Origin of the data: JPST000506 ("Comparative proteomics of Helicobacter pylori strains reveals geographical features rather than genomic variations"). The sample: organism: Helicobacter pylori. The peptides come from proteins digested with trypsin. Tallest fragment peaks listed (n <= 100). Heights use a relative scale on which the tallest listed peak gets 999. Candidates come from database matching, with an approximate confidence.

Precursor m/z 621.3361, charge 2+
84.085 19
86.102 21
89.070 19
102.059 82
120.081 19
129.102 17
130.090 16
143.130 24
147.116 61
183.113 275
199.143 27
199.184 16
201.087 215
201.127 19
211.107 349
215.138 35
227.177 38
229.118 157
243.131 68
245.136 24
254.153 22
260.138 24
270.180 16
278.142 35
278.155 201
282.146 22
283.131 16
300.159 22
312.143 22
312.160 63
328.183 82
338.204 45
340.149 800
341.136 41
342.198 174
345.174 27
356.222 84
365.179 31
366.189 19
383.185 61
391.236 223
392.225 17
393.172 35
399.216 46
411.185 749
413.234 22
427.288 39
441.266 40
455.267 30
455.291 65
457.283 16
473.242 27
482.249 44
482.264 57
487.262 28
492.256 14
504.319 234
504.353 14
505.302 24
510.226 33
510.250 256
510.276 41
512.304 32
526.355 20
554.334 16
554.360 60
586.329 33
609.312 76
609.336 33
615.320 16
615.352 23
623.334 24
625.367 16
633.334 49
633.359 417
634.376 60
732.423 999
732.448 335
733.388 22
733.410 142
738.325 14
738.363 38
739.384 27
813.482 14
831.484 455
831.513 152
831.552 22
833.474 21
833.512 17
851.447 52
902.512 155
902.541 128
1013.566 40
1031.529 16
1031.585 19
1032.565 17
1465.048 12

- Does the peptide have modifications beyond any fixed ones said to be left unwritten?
  Reportable modification: yes; cyclisation to pyroglutamate on the N-terminus.

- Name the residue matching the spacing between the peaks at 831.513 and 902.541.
  The residue matching the gap of 71.028 is alanine (A), residue mass 71.037.

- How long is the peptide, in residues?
  11 amino acid residues.

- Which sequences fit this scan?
  (-17.03)-QVEAVVEILMK
Match probability: 0.99

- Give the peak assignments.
  147.12 is y1 +K, 278.16 is y2 +M, 391.24 is y3 +L, 504.32 is y4 +I, 633.36 is y5 +E, 732.42 is y6 +V, 831.51 is y7 +V, 902.54 is y8 +A, 1031.59 is y9 +E, 211.11 is b2 +(-17.03)-QV, 340.15 is b3 +E, 411.19 is b4 +A, 510.25 is b5 +V, 609.34 is b6 +V, 738.36 is b7 +E, 851.45 is b8 +I, 129.10 is y1-18, 615.35 is y5-18, 813.48 is y7-18, 1013.57 is y9-18, 393.17 is b4-18, 183.11 is a2, 312.16 is a3, 199.14 is int(VV), 201.09 is int(EA), 215.14 is int(EI-28), 229.12 is int(VE), 243.13 is int(EI), 270.18 is int(AVV), 328.18 is int(VVE), 342.20 is int(VEI), 441.27 is int(VVEI)

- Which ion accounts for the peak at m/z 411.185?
  m/z 411.185 represents b4, namely the first 4 residues (QVEA), charge 1+.

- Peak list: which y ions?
  y1, y2, y3, y4, y5, y6, y7, y8 and y9.